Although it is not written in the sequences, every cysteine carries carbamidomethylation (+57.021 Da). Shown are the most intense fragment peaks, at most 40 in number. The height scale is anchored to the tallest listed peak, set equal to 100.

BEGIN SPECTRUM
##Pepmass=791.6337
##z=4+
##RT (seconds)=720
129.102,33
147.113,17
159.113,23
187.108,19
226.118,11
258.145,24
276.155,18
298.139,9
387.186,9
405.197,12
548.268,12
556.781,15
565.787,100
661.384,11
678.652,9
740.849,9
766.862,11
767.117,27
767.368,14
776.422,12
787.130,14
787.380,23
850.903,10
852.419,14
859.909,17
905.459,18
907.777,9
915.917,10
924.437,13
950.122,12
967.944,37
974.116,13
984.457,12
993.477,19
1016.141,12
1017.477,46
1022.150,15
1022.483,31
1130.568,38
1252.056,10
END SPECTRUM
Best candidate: VSEEETKKEEKEEKSQDPQEDKKEEK
How sure: fairly confident
Also possible: nothing close
Modified residues: none
Precursor mass error: +0.2 ppm
Explained intensity: 77%
Bond coverage: 10 of 25
Protein match: Protein NOXP20 (FAM114A1, Q8IWE2)
Residues: 410-435
Precursor neutral mass: 3162.506 Da
Order not shown by the fragments: E4-K14, S15-D17, P18-Q19, E20-D21
Annotation: 129.102 (y1-18); 147.113 (y1); 159.113 (a2); 187.108 (b2); 226.118 (internal PQ); 258.145 (y2-18); 276.155 (y2); 298.139 (b3-18); 387.186 (y3-18); 405.197 (y3); 556.781 (y9-18(2+)); 565.787 (y9(2+)); 661.384 (y5); 678.652 (b17(3+)); 766.862 (y25(4+)); 767.117 (y25(4+)+i); 767.368 (y25(4+)+2i); 787.130 (p-18(4+)); 787.380 (p-17(4+)); 850.903 (y14-17(2+)); 852.419 (b14(2+)); 905.459 (y7); 950.122 (y23(3+)); 1017.477 (b17(2+)); 1022.150 (y25(3+)); 1022.483 (y25(3+)+i); 1130.568 (y9); 1252.056 (b21(2+))

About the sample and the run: The material is from Homo sapiens. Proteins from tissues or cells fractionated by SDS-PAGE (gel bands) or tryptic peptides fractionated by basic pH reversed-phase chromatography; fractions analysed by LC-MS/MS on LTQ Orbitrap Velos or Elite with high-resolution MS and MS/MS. Cleaved with trypsin. Fragmentation was done with HCD.